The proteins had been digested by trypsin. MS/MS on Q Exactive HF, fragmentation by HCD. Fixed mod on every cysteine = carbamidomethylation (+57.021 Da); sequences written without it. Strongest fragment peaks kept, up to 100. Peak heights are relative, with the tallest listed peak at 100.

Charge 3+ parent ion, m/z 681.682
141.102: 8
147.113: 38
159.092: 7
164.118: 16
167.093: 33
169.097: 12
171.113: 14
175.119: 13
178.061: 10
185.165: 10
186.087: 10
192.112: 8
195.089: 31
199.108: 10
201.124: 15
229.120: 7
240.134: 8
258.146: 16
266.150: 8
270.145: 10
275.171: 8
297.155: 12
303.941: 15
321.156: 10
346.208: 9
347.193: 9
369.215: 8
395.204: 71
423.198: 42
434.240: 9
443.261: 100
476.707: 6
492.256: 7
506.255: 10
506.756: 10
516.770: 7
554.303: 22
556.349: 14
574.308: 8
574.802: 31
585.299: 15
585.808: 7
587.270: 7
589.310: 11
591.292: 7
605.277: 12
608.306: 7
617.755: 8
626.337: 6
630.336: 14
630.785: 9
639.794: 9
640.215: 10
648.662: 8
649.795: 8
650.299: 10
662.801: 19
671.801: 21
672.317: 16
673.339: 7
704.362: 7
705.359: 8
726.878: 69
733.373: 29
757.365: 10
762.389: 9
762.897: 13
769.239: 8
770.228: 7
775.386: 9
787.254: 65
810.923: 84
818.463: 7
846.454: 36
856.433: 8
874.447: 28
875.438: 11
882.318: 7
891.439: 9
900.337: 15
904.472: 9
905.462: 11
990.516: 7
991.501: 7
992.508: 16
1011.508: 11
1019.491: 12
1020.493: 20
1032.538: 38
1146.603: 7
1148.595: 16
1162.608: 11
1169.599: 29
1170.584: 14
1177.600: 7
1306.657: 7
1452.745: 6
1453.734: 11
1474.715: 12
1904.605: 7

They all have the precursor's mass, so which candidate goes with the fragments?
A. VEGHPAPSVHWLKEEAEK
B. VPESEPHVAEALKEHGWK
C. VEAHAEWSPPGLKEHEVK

Choose A, VEGHPAPSVHWLKEEAEK.

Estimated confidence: 99%
Annotation:
y1	147.11
y3	347.19
y5	605.28
y6	733.37
y7	846.45
y8	1032.54
y8^2	516.77
y9	1169.60
y9^2	585.30
y12	1452.75
y12^2	726.88
y13^2	762.39
y14^2	810.92
y17^3	648.66
b2	229.12
b4	423.20
b6	591.29
b8	775.39
b9	874.45
b10	1011.51
b10^2	506.26
y5-18	587.27
b8-18	757.37
b9-18	856.43
b16-18^2	875.44
a2	201.12
a3	258.15
a4	395.20
internal PAP	266.15
internal PAPSVH	589.31
W immonium	159.09
b10^2 isotope	506.76
y13^2 isotope	762.90